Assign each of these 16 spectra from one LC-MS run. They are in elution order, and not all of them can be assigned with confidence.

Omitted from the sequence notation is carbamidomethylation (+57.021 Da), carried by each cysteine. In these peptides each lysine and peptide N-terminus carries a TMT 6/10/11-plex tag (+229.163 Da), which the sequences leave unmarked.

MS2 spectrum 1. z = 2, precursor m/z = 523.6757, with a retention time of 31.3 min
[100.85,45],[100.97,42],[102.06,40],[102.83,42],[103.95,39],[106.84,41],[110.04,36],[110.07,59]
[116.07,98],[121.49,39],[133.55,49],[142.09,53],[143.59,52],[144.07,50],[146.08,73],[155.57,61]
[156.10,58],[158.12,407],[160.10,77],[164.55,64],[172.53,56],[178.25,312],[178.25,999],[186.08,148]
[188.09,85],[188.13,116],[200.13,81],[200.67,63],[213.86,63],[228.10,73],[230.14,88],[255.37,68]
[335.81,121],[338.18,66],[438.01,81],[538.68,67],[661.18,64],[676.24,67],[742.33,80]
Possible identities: none found

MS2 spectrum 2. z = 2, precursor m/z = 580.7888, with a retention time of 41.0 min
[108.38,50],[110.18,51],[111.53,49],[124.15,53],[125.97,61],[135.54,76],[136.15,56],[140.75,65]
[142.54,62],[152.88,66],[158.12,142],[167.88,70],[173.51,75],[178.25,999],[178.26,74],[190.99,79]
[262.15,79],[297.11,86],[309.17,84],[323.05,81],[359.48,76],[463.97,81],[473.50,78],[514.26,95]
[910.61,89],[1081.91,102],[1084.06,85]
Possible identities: not identified

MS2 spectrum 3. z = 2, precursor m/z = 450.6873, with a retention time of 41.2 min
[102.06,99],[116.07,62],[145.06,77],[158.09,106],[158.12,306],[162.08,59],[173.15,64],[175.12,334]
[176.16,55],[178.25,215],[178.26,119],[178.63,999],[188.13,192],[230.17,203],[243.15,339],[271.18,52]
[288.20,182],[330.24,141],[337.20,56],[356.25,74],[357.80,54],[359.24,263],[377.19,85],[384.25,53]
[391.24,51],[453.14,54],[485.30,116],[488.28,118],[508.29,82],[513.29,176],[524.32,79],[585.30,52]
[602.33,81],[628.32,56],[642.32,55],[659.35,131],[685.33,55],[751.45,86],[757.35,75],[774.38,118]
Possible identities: no confident match

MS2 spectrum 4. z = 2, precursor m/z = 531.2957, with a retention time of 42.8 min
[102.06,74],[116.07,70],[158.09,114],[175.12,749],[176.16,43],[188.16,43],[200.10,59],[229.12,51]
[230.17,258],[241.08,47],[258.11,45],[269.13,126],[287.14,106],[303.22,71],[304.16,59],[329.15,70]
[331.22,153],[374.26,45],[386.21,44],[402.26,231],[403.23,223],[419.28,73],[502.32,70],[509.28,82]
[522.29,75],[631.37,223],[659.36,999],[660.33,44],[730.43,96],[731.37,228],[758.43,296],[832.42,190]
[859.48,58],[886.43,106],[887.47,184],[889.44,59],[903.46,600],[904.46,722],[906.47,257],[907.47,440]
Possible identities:
1. TAQEVER: moderate, 75%
2. something unlisted: very weak, 25%
Assignments:
Imm-E: 102.06
y1-NH3: 158.09
y1: 175.12
int. AQ: 200.10
int. EV: 229.12
cleaved tag: 230.17
int. QE: 258.11
y2-NH3: 287.14
a1: 303.22
y2: 304.16
int. AQE: 329.15
b1: 331.22
a2: 374.26
y3-NH3: 386.21
b2: 402.26
y3: 403.23
a3: 502.32
precursor-H2O 2+: 522.29
a4: 631.37
b4: 659.36
y5: 660.33
a5: 730.43
y6: 731.37
b5: 758.43
a6: 859.48
b6: 887.47

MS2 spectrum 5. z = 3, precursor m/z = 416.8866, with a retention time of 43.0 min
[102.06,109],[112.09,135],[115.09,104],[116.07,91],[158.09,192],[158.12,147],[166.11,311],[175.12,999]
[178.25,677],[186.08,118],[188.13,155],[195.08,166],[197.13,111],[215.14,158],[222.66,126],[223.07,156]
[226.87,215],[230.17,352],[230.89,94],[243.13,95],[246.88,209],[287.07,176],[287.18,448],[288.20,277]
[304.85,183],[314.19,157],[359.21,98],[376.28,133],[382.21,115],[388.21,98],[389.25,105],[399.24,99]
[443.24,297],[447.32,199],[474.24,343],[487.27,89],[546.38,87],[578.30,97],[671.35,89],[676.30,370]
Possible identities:
1. EDSDLERR: moderate, 80%
2. something unlisted: very weak, 20%
Assignments:
Imm-E: 102.06
Imm-R-NH3: 112.09
y1-NH3: 158.09
y2 2+: 166.11
y1: 175.12
int. LE-CO: 215.14
cleaved tag: 230.17
int. LE: 243.13
y4 2+: 287.18
y2-NH3: 314.19
b1: 359.21
y6 2+: 388.21
int. LER: 399.24
y3-NH3: 443.24
b2: 474.24
y5-NH3: 671.35
b4: 676.30

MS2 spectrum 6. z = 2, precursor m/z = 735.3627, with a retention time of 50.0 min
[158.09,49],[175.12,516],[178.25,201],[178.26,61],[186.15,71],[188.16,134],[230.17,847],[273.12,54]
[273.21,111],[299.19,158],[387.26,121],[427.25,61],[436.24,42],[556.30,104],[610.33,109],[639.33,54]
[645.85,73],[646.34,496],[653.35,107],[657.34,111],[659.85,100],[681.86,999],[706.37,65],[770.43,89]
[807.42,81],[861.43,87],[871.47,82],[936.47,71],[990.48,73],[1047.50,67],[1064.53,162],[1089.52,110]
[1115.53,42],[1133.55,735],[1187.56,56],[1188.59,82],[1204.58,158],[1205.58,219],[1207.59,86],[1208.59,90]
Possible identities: no reliable match

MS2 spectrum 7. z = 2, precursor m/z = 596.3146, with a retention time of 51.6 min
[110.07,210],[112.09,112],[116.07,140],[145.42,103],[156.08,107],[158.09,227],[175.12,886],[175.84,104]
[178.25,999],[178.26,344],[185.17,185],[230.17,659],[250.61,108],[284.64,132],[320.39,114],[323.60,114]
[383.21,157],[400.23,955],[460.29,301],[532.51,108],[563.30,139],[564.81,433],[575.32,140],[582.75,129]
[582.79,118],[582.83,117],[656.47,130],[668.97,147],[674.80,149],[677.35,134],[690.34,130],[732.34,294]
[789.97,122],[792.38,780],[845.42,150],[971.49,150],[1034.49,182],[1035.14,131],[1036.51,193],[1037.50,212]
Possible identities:
1. NSADDLTAR: strong, 90%
Formula: C45[13C]4H83N14[15N]O19
Matched intensity: 29%
Protein match: Stage 0 sporulation protein A homolog (Dhaf_3421, B8FPK7)
Protein positions: 143-151
Species: Desulfitobacterium hafniense
Order taken from the database: N1-A3, T7-A8
Assignments:
Imm-R-NH3: 112.09
y1-NH3: 158.09
y1: 175.12
cleaved tag: 230.17
y4: 460.29
y5: 575.32
y6: 690.34
b5: 732.34
b6: 845.42

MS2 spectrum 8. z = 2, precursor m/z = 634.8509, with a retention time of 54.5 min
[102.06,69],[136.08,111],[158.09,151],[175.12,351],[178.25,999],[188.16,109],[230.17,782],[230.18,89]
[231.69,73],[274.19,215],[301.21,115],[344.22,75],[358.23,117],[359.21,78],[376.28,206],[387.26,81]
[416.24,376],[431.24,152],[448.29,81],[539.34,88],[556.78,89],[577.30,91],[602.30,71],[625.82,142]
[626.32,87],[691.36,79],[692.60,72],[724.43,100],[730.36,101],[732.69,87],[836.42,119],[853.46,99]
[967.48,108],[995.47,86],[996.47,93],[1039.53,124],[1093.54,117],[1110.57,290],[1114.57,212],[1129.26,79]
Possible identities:
1. ADEGQYK: strong, 85%
2. something unlisted: very weak, 15%
Formula: C50[13C]8H91N11[15N]2O18
Matched intensity: 32%
Protein match: UPF0342 protein Dhaf_4083 (Dhaf_4083, B8FT76)
Protein positions: 32-38
Species: Desulfitobacterium hafniense
Order taken from the database: none
Assignments:
Imm-E: 102.06
Imm-Y: 136.08
cleaved tag: 230.17
b1: 301.21
y1: 376.28
b2: 416.24
y2: 539.34
b4: 602.30
y4: 724.43
b5: 730.36
y5: 853.46

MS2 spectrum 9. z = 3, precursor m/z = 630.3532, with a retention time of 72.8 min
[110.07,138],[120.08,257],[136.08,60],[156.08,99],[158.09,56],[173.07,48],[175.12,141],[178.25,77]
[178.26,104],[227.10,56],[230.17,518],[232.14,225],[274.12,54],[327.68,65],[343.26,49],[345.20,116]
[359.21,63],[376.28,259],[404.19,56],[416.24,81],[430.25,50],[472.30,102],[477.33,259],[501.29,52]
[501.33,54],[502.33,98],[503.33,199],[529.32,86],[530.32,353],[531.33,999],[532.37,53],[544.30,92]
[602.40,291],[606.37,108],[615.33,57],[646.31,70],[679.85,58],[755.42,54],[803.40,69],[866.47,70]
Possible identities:
1. DIERDEAIADGVK: very weak, 35%
2. something unlisted: moderate, 65%
Assignments:
cleaved tag: 230.17
b1: 345.20
y1: 376.28
y3: 532.37

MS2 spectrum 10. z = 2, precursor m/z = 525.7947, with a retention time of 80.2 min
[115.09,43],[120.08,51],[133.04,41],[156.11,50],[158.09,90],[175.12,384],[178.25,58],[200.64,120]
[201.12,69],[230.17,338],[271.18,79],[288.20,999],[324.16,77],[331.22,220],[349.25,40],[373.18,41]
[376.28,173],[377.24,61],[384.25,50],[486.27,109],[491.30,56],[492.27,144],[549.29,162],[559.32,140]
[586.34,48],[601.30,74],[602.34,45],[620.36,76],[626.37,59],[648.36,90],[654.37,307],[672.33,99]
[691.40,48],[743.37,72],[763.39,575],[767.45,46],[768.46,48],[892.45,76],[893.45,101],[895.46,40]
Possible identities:
1. FDGVDLR: strong, 85%
2. something unlisted: very weak, 15%
Formula: C44[13C]4H76N11[15N]O14
Matched intensity: 60%
Protein match: Histidinol dehydrogenase (hisD, B8FP19)
Protein positions: 51-57
Species: Desulfitobacterium hafniense
Order taken from the database: none
Assignments:
Imm-F: 120.08
y1-NH3: 158.09
y1: 175.12
cleaved tag: 230.17
y2-NH3: 271.18
y2: 288.20
a1: 349.25
b1: 377.24
b2: 492.27
b3: 549.29
y5: 559.32
a4: 620.36
b4: 648.36
b5: 763.39

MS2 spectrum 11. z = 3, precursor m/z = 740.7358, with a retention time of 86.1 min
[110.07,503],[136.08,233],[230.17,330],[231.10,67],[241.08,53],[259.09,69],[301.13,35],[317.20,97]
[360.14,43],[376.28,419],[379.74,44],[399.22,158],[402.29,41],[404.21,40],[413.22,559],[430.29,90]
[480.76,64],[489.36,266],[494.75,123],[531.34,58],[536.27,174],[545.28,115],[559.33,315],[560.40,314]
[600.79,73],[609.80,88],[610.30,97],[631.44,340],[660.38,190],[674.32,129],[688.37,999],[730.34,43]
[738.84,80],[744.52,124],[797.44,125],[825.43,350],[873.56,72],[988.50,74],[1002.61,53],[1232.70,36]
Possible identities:
1. EINEAYEVLGDPEKR: weak, 60%
2. VVADHTRAVSFM(+15.99)LSDGIR picked at isotope +1: very weak, 5%
3. something unlisted: very weak, 35%
Different peptides fit this precursor.
Assignments (first sequence):
Imm-Y: 136.08
cleaved tag: 230.17
y4 2+: 379.74

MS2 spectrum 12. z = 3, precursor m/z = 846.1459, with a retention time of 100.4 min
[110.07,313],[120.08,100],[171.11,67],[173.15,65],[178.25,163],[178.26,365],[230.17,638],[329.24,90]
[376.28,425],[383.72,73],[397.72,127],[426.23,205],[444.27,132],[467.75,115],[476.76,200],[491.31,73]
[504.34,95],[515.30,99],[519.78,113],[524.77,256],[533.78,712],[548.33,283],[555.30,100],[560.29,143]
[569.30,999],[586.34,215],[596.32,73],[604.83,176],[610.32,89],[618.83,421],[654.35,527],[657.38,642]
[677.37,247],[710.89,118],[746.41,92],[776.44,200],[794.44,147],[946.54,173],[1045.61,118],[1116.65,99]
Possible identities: unassigned

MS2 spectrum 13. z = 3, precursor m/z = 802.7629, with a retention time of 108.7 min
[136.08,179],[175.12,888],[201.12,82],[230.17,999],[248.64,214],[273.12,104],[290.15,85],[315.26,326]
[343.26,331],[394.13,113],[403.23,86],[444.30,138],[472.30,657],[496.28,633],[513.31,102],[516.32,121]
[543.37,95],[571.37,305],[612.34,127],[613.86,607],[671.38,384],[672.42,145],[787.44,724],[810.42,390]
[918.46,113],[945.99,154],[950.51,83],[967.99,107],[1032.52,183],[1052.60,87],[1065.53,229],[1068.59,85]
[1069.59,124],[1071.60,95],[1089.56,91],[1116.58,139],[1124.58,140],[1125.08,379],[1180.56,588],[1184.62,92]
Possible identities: no confident match

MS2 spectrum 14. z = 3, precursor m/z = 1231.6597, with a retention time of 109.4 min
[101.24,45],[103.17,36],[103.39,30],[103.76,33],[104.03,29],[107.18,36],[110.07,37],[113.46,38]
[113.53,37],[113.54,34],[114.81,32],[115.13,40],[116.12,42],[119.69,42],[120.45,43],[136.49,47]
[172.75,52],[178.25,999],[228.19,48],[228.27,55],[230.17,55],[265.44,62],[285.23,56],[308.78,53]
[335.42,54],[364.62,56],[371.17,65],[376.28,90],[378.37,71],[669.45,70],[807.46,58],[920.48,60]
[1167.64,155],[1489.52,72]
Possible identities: none found

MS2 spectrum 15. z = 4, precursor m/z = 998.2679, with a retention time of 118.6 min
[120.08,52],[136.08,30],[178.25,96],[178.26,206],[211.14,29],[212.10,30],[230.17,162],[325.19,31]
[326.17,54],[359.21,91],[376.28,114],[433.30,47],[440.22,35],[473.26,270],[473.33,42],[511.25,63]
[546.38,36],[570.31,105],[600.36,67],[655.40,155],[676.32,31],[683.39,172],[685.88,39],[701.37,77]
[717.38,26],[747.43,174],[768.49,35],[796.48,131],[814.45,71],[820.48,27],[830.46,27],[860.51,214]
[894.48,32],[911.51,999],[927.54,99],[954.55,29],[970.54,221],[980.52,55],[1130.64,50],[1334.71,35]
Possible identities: not identified

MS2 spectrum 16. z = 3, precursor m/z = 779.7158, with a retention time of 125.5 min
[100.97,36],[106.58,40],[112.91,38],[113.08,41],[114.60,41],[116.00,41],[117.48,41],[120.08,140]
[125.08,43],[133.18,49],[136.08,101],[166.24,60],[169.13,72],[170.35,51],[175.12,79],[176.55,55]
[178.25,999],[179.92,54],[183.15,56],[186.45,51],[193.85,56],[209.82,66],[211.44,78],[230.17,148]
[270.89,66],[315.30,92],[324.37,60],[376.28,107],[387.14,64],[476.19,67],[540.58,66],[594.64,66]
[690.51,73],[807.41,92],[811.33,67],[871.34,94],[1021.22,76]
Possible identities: not identified

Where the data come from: In terms of species, the sample is from Desulfitobacterium hafniense DCB-2. Protease: trypsin. Measured on Orbitrap Fusion Lumos (HCD).